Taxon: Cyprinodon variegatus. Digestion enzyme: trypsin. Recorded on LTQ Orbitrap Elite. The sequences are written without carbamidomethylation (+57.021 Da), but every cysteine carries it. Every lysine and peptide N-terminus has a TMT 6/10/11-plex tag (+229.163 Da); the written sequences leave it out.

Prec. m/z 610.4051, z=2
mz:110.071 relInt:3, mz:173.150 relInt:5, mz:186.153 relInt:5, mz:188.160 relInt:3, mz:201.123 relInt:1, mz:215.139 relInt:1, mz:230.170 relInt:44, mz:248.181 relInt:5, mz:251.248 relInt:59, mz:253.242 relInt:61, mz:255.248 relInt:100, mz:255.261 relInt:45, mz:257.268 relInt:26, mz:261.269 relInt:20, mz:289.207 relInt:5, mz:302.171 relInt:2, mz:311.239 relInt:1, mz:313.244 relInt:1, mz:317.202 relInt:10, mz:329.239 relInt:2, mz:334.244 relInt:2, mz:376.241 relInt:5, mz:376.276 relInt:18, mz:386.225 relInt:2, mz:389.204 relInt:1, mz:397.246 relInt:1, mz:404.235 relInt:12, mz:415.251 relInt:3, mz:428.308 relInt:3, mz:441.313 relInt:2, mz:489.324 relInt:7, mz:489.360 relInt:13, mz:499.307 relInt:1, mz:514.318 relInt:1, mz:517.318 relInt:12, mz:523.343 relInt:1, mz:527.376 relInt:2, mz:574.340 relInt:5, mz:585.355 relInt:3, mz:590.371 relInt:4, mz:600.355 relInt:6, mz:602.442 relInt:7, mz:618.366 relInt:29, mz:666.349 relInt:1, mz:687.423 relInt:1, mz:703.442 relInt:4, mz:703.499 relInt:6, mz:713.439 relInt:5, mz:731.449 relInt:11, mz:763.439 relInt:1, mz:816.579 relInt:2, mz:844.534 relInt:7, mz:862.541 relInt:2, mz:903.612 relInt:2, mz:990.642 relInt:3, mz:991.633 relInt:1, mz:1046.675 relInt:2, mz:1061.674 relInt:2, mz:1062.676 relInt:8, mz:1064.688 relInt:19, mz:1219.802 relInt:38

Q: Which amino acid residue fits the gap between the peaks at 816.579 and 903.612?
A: Subtraction gives 87.033, which matches the residue mass of serine (S) (87.032).

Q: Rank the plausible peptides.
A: SSLTILK
Probability: 0.98
Close rivals: none in contention

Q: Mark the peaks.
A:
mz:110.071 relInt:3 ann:unknown, mz:173.150 relInt:5 ann:unknown, mz:186.153 relInt:5 ann:unknown, mz:188.160 relInt:3 ann:unknown, mz:201.123 relInt:1 ann:unknown, mz:215.139 relInt:1 ann:unknown, mz:230.170 relInt:44 ann:intact tag, mz:248.181 relInt:5 ann:unknown, mz:251.248 relInt:59 ann:unknown, mz:253.242 relInt:61 ann:unknown, mz:255.248 relInt:100 ann:unknown, mz:255.261 relInt:45 ann:unknown, mz:257.268 relInt:26 ann:unknown, mz:261.269 relInt:20 ann:unknown, mz:289.207 relInt:5 ann:a1, mz:302.171 relInt:2 ann:internal SLT, mz:311.239 relInt:1 ann:unknown, mz:313.244 relInt:1 ann:unknown, mz:317.202 relInt:10 ann:b1, mz:329.239 relInt:2 ann:unknown, mz:334.244 relInt:2 ann:unknown, mz:376.241 relInt:5 ann:a2, mz:376.276 relInt:18 ann:y1, mz:386.225 relInt:2 ann:b2-H2O, mz:389.204 relInt:1 ann:unknown, mz:397.246 relInt:1 ann:unknown, mz:404.235 relInt:12 ann:b2, mz:415.251 relInt:3 ann:unknown, mz:428.308 relInt:3 ann:unknown, mz:441.313 relInt:2 ann:unknown, mz:489.324 relInt:7 ann:a3, mz:489.360 relInt:13 ann:y2, mz:499.307 relInt:1 ann:b3-H2O, mz:514.318 relInt:1 ann:unknown, mz:517.318 relInt:12 ann:b3, mz:523.343 relInt:1 ann:unknown, mz:527.376 relInt:2 ann:unknown, mz:574.340 relInt:5 ann:unknown, mz:585.355 relInt:3 ann:unknown, mz:590.371 relInt:4 ann:a4, mz:600.355 relInt:6 ann:b4-H2O, mz:602.442 relInt:7 ann:y3, mz:618.366 relInt:29 ann:b4, mz:666.349 relInt:1 ann:unknown, mz:687.423 relInt:1 ann:unknown, mz:703.442 relInt:4 ann:unknown, mz:703.499 relInt:6 ann:unknown, mz:713.439 relInt:5 ann:b5-H2O, mz:731.449 relInt:11 ann:b5, mz:763.439 relInt:1 ann:unknown, mz:816.579 relInt:2 ann:y5, mz:844.534 relInt:7 ann:b6, mz:862.541 relInt:2 ann:unknown, mz:903.612 relInt:2 ann:y6, mz:990.642 relInt:3 ann:unknown, mz:991.633 relInt:1 ann:unknown, mz:1046.675 relInt:2 ann:unknown, mz:1061.674 relInt:2 ann:unknown, mz:1062.676 relInt:8 ann:unknown, mz:1064.688 relInt:19 ann:unknown, mz:1219.802 relInt:38 ann:prec

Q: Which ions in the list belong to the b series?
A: b1, b2, b3, b4, b5 and b6.

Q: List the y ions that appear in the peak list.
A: y1, y2, y3, y5 and y6.

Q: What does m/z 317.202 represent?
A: The annotation at m/z 317.202 is b1, which stands for the first residue (S), charge 1+.

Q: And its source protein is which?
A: Proteasome subunit alpha type (A0A3Q2GCS9), residues 197 to 203; number of other genes with the same peptide: 1.